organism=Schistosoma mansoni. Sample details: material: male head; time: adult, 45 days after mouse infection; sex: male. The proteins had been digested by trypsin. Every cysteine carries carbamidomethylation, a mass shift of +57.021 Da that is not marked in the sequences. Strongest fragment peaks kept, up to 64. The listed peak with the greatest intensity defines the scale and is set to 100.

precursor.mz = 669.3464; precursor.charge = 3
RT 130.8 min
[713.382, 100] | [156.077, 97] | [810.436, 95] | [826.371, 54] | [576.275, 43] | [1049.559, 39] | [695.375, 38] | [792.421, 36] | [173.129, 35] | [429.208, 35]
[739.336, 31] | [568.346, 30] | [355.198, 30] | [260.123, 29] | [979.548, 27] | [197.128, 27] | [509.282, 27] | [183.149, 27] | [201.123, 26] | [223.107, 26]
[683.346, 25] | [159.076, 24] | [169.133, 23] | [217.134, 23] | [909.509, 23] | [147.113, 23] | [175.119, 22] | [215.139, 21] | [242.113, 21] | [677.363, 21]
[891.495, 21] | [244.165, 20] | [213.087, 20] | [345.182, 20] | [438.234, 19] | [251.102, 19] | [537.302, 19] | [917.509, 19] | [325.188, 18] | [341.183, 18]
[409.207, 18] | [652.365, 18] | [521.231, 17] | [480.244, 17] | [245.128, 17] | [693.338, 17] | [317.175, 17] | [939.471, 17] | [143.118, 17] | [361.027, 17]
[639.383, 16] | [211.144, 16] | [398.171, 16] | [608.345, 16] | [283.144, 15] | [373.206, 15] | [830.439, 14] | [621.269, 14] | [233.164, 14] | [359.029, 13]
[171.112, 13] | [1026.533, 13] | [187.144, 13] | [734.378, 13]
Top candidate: SATIKPDPVASLSYFSSVH
Confidence in the match: confident
Modified residues: none
Elemental formula: C91H140N22O29
Monoisotopic mass: 2005.0157 Da
Mass error: +0.9 ppm
Explained intensity: 64%
Organism: Schistosoma mansoni
Termini: one end was not made by the enzyme
Order not shown by the fragments: S1-A2, K5-D7, A10-L12, S16-V18
Assignments:
[713.382, 100] "b7" | [156.077, 97] "y1" | [810.436, 95] "b8" | [826.371, 54] "y7" | [576.275, 43] "y5" | [1049.559, 39] "b11-H2O" | [695.375, 38] "b7-H2O" | [792.421, 36] "b8-H2O" | [173.129, 35] "SL-CO internal" | [429.208, 35] "y4"
[739.336, 31] "y6" | [568.346, 30] "unknown" | [355.198, 30] "b4-H2O" | [260.123, 29] "b3" | [979.548, 27] "unknown" | [197.128, 27] "PV internal" | [509.282, 27] "unknown" | [183.149, 27] "unknown" | [201.123, 26] "SL internal" | [223.107, 26] "SY-CO internal"
[683.346, 25] "unknown" | [159.076, 24] "b2" | [169.133, 23] "PV-CO internal" | [217.134, 23] "unknown" | [909.509, 23] "b9" | [147.113, 23] "unknown" | [175.119, 22] "unknown" | [215.139, 21] "TI internal" | [242.113, 21] "b3-H2O" | [677.363, 21] "unknown"
[891.495, 21] "b9-H2O" | [244.165, 20] "unknown" | [213.087, 20] "PD internal" | [345.182, 20] "unknown" | [438.234, 19] "KPDP internal" | [251.102, 19] "SY internal" | [537.302, 19] "unknown" | [917.509, 19] "unknown" | [325.188, 18] "unknown" | [341.183, 18] "KPD internal"
[409.207, 18] "PDPV internal" | [652.365, 18] "unknown" | [521.231, 17] "unknown" | [480.244, 17] "PDPVA internal" | [245.128, 17] "unknown" | [693.338, 17] "unknown" | [317.175, 17] "unknown" | [939.471, 17] "unknown" | [143.118, 17] "VA-CO internal" | [361.027, 17] "unknown"
[639.383, 16] "unknown" | [211.144, 16] "unknown" | [398.171, 16] "SYF internal" | [608.345, 16] "unknown" | [283.144, 15] "unknown" | [373.206, 15] "b4" | [830.439, 14] "unknown" | [621.269, 14] "unknown" | [233.164, 14] "unknown" | [359.029, 13] "unknown"
[171.112, 13] "VA internal" | [1026.533, 13] "unknown" | [187.144, 13] "TI-CO internal" | [734.378, 13] "unknown"